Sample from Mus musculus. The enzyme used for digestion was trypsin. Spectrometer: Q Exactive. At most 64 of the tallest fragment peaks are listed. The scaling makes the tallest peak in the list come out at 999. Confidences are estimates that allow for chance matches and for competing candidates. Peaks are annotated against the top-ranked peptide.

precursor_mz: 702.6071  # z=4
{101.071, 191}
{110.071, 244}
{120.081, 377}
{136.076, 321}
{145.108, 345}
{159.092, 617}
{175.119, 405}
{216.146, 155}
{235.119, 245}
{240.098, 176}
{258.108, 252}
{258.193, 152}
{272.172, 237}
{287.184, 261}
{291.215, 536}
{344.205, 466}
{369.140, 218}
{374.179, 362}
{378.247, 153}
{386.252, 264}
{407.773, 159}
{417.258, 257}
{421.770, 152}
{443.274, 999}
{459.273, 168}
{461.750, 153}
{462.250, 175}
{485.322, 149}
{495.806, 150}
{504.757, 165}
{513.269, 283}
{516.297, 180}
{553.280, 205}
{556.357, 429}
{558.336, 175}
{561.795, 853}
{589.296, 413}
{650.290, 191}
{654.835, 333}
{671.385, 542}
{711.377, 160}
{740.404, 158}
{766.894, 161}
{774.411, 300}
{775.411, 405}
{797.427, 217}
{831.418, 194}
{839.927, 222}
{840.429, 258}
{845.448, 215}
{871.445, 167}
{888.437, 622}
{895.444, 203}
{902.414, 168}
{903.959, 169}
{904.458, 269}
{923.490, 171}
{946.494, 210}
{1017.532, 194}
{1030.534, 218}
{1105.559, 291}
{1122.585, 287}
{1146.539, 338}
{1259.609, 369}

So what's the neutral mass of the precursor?
Subtract 1.00728 from the m/z and multiply the result by 4: 2806.399 Da.

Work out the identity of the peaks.
175.119 y_1 +R; 272.172 y_2 +P; 513.269 y_8++; 1122.585 y_9 +P; 561.795 y_9++; 654.835 y_10++ +W; 711.377 y_11++ +L; 775.411 y_12++ +Q; 839.927 y_13++ +E; 903.959 y_14++ +Q; 216.146 b_1 +(+144.10)-A; 344.205 b_2 +Q; 443.274 b_3 +V; 556.357 b_4 +L; 671.385 b_5 +D; 831.418 b_6 +C(+57.02); 888.437 b_7 +G; 740.404 y_6-NH3; 871.445 y_7-NH3; 504.757 y_8-NH3++; 1105.559 y_9-NH3; 553.280 y_9-NH3++; 766.894 y_12-NH3++; 895.444 y_14-NH3++; 235.119 internal-PH; 240.098 internal-QE-H2O; 258.108 internal-QE; 101.071 immonium Q; 110.071 immonium H; 159.092 immonium W; 145.108 whole tag; 840.429 y_13++ isotope; 904.458 y_14++ isotope

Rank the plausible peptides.
(+144.10)-AQVLDC(+57.02)GLQEQLWPHMESLRPR
Probability: 99%

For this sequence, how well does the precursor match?
The theoretical value, m/z 702.6105, yields a relative error of -4.8 ppm.